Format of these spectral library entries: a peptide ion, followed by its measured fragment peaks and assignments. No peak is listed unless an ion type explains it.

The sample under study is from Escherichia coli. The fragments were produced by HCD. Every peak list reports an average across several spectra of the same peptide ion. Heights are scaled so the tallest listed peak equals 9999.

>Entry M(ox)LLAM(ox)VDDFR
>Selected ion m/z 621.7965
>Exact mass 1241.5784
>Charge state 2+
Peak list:
[120.081, 6560] "imm(F)"
[175.119, 6584] "y1+"
[197.128, 3313] "b2-CH4SO+"
[233.132, 9999] "a2+"
[261.126, 6834] "b2+"
[310.214, 1490] "b3-CH4SO+"
[322.188, 6626] "y2+"
[374.205, 4417] "b3+"
[437.217, 1597] "y3+"
[552.240, 1304] "y4+"
[651.308, 2300] "y5+"
[734.348, 1806] "y6-CH4SO+"
[798.341, 2198] "y6+"
[805.383, 4826] "y7-CH4SO+"
[869.377, 6945] "y7+"
[918.470, 3956] "y8-CH4SO+"
[982.466, 5270] "y8+"
$$$$
Conf.: 0.99

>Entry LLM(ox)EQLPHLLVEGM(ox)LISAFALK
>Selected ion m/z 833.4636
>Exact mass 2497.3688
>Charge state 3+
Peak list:
[101.071, 2368] "imm(Q)"
[102.055, 1782] "imm(E)"
[104.053, 5392] "imm(M)"
[110.072, 1979] "imm(H)"
[120.081, 2808] "imm(F)"
[129.102, 3682] "y1-H2O+"
[130.086, 1917] "y1-NH3+"
[147.113, 4748] "y1+"
[199.180, 9999] "a2+"
[227.176, 5466] "b2+"
[260.197, 2224] "y2+"
[331.233, 1234] "y3+"
[374.208, 1707] "b3+"
[405.143, 1739] "internal M(ox)EQ"
[478.302, 1759] "y4+"
[489.757, 2735] "b8++"
[546.306, 2613] "b9++"
[546.800, 1482] "b9++ isotope"
[602.836, 1261] "b10++"
[631.315, 1593] "b5+"
[636.374, 4840] "y6+"
[744.388, 1486] "b6+"
[749.463, 3795] "y7+"
[823.459, 5245] "b7-H2O+"
[829.456, 1173] "y15++"
[862.550, 2531] "y8+"
[878.003, 3375] "y16++"
[934.525, 1500] "y17++"
[1002.597, 1033] "y10-CH4SO+"
[1031.098, 1000] "y19-CH4SO++"
[1054.087, 1046] "y19-H2O++"
[1063.079, 2184] "y19++"
[1066.611, 2754] "y10+"
[1075.569, 2416] "b19-H2O++"
[1104.615, 3107] "y20-CH4SO++"
[1105.101, 2556] "y20-CH4SO++ isotope"
[1131.629, 1432] "y11-CH4SO+"
[1136.617, 4164] "y20++"
[1137.103, 3768] "y20++ isotope"
[1195.656, 2870] "y11+"
[1204.645, 1162] "b10+"
[1294.694, 2210] "y12+"
[1407.763, 1278] "y13+"
$$$$
Conf.: 0.99

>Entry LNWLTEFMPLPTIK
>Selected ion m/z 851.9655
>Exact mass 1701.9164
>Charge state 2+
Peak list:
[120.081, 1315] "imm(F)"
[129.102, 615] "y1-H2O+"
[130.086, 554] "y1-NH3+"
[147.113, 989] "y1+"
[159.092, 9120] "imm(W)"
[171.113, 303] "internal PT-CO"
[181.097, 882] "internal PT-H2O"
[199.107, 684] "internal PT"
[200.140, 715] "a2+"
[211.108, 1247] "b2-NH3+"
[213.087, 228] "internal TE-H2O"
[228.134, 7377] "b2+"
[231.097, 593] "internal TE"
[242.186, 252] "y2-H2O+"
[249.123, 199] "internal EF-CO"
[260.197, 1198] "y2+"
[272.176, 2090] "internal WL-CO"
[273.134, 906] "internal NW-CO"
[277.118, 326] "internal EF"
[279.116, 199] "internal FM"
[300.171, 867] "internal WL"
[301.129, 1180] "internal NW"
[342.184, 260] "internal MPL"
[343.233, 201] "y3-H2O+"
[360.155, 202] "internal TEF-H2O"
[361.244, 461] "y3+"
[378.165, 787] "internal TEF"
[379.174, 309] "internal TEF isotope"
[383.207, 418] "internal WLT-H2O"
[386.218, 408] "a3+"
[391.234, 525] "y7-H2O++"
[396.203, 561] "b3-H2O+"
[397.186, 1120] "b3-NH3+"
[401.218, 443] "internal WLT"
[409.244, 495] "internal PLPT"
[414.213, 5800] "b3+"
[440.286, 1758] "y4-H2O+"
[458.297, 9999] "y4+"
[499.303, 388] "a4+"
[509.207, 192] "internal TEFM"
[510.271, 505] "b4-NH3+"
[515.262, 254] "internal NWLT"
[522.330, 401] "internal PLPTI"
[527.298, 358] "b4+"
[571.381, 407] "y5+"
[611.320, 290] "b5-NH3+"
[650.424, 277] "y6-H2O+"
[668.433, 6694] "y6+"
[729.892, 230] "y12-NH3++"
[740.365, 264] "b6-NH3+"
[781.464, 192] "y7-H2O+"
[799.474, 2463] "y7+"
[887.431, 310] "b7-NH3+"
[946.542, 2683] "y8+"
[1018.474, 243] "b8-NH3+"
[1057.572, 314] "y9-H2O+"
[1075.585, 2020] "y9+"
[1158.620, 252] "y10-H2O+"
[1176.632, 5678] "y10+"
[1271.704, 332] "y11-H2O+"
[1289.717, 1786] "y11+"
[1475.795, 428] "y12+"
$$$$
Conf.: 0.99

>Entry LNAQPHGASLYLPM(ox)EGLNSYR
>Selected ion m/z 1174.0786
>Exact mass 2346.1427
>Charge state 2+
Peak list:
[175.119, 1176] "y1+"
[186.087, 323] "internal NA"
[200.103, 296] "internal AQ"
[207.124, 1109] "internal PH-CO"
[211.107, 260] "b2-NH3+"
[228.134, 2721] "b2+"
[235.119, 2434] "internal PH"
[292.141, 487] "internal PHG"
[299.171, 2930] "b3+"
[314.146, 323] "internal NAQ"
[410.202, 239] "b4-NH3+"
[427.229, 1147] "b4+"
[563.292, 352] "internal PHGASL"
[633.346, 698] "b12++"
[661.341, 1183] "b6+"
[718.363, 477] "b7+"
[761.404, 303] "a8+"
[789.399, 1606] "b8+"
[876.433, 765] "b9+"
[912.432, 1247] "y16++"
[951.952, 760] "y17-H2O++"
[952.453, 1140] "y17-NH3++"
[960.958, 4415] "y17++"
[971.509, 406] "b10-H2O+"
[989.515, 751] "b10+"
[1015.984, 580] "y18-H2O++"
[1065.451, 336] "y9-NH3+"
[1082.475, 9999] "y9+"
[1117.528, 328] "y20++"
[1124.588, 310] "a11+"
[1152.578, 1886] "b11+"
[1165.062, 567] "parent-H2O++"
[1165.560, 1383] "parent-NH3++"
[1195.558, 4013] "y10+"
[1265.662, 2368] "b12+"
[1358.623, 3483] "y11+"
[1471.706, 1635] "y12+"
[1558.738, 3819] "y13+"
[1629.778, 2018] "y14+"
[1686.799, 5646] "y15+"
[1823.852, 1503] "y16+"
[1920.911, 5430] "y17+"
$$$$
Conf.: 0.99